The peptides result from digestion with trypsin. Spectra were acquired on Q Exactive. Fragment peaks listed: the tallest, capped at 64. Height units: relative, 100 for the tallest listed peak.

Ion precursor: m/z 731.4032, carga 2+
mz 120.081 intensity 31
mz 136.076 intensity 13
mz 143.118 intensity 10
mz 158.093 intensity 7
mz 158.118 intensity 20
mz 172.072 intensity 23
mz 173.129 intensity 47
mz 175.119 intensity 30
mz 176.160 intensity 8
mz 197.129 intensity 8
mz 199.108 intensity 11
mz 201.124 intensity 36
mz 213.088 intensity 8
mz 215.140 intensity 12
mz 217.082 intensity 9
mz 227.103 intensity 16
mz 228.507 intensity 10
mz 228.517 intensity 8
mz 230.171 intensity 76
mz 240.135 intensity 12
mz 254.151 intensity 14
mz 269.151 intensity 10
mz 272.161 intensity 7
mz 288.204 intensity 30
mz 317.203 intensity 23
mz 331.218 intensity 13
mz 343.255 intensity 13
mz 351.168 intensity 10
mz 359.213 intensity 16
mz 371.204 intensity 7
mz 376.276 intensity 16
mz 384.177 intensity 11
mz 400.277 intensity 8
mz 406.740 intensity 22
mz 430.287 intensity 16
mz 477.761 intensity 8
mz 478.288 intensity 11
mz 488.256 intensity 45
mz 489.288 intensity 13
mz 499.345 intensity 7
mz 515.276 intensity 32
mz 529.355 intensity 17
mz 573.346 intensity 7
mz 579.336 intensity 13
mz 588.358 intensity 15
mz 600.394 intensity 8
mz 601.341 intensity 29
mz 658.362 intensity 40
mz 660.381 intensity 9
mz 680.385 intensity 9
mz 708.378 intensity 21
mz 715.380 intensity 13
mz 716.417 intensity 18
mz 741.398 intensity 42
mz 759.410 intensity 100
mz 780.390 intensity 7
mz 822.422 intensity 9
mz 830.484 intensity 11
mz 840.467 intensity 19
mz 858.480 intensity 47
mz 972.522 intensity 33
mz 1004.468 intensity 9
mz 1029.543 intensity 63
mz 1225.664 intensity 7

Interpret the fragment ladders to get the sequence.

Converting the precursor at m/z 731.4032 (2+) to neutral mass gives 1460.792 Da.

Start at 1.007 (a proton) and follow the b series from the N-terminus:
b1 359.213: +358.206 = E with the terminal +229.16
b2 488.256: +129.043 = E
b3 601.341: +113.085 = L/I
b4 658.362: +57.021 = G
b5 759.410: +101.048 = T
b6 858.480: +99.070 = V
b7 972.522: +114.042 = N
b8 1029.543: +57.021 = G
Gap from the last b ion to MH+ - H2O: 414.25 = a gap, left open

These singly charged ions give only part of the sequence: [TMT6plex]-EELGTVNG[414.25 Da]. L stands for leucine or isoleucine, which have the same mass.

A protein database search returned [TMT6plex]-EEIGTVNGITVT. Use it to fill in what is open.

Gap 414.25 -> ITVT (414.248)
The whole peptide comes to 1460.793 Da, against 1460.792 measured.

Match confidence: 99%
Fragment assignments: 359.21 (b_1) | 488.26 (b_2) | 601.34 (b_3) | 658.36 (b_4) | 759.41 (b_5) | 858.48 (b_6) | 972.52 (b_7) | 1029.54 (b_8) | 201.12 (y_2-18) | 741.40 (b_5-18) | 840.47 (b_6-18) | 1225.66 (b_10-18) | 331.22 (a_1) | 573.35 (a_3) | 830.48 (a_6) | 254.15 (IGT-18 internal) | 272.16 (IGT internal) | 230.17 (cleaved tag)